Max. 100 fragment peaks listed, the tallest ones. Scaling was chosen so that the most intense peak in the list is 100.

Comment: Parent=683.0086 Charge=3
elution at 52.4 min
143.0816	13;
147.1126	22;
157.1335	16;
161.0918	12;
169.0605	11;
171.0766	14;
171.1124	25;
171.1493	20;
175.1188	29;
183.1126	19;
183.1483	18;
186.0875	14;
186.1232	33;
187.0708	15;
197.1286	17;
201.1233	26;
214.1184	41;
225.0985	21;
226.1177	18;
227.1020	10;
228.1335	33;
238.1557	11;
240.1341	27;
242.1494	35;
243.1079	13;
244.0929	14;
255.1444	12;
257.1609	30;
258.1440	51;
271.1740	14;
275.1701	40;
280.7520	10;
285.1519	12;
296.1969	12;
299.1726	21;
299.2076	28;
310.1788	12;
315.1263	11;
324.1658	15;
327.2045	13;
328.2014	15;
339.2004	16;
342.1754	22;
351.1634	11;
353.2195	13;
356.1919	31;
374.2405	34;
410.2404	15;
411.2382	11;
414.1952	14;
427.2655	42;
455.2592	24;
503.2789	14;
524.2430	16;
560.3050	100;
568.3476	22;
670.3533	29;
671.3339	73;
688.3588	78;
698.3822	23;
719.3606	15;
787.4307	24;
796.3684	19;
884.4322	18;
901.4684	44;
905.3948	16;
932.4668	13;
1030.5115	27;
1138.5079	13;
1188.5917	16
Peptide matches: {"GALGGVLGSM(+15.99)GTENVQGEVQK": "99%"}
Monoisotopic mass: 2046.0052 Da | Mass error: -0.6 ppm | Matched intensity: 63% | Cleavages seen: 15 of 20 | Precursor neutral mass: 2046.004 Da | Order not shown by the fragments: G1-L3, G8-M10, G11-T12
Annotated peaks:
147.1126  y1
169.0605  int GE-H2O
171.1124  int LG
186.0875  int QG
186.1232  int NV-CO
187.0708  int GE
214.1184  int NV
228.1335  int VQ
242.1494  b3
244.0929  int EN
257.1609  y2-H2O
258.1440  y2-NH3
271.1740  a4
275.1701  y2
299.1726  b4
327.2045  int LGGV
342.1754  int NVQ
356.1919  b5
374.2405  y3
414.1952  int VQGE
427.2655  a6
455.2592  b6
503.2789  y4
560.3050  y5
568.3476  b7
670.3533  y6-H2O
671.3339  y6-NH3
688.3588  y6
787.4307  y7
884.4322  y8-NH3
901.4684  y8
1030.5115  y9
1188.5917  y11

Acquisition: Protein cleavage by trypsin. Measured on Q Exactive (HCD).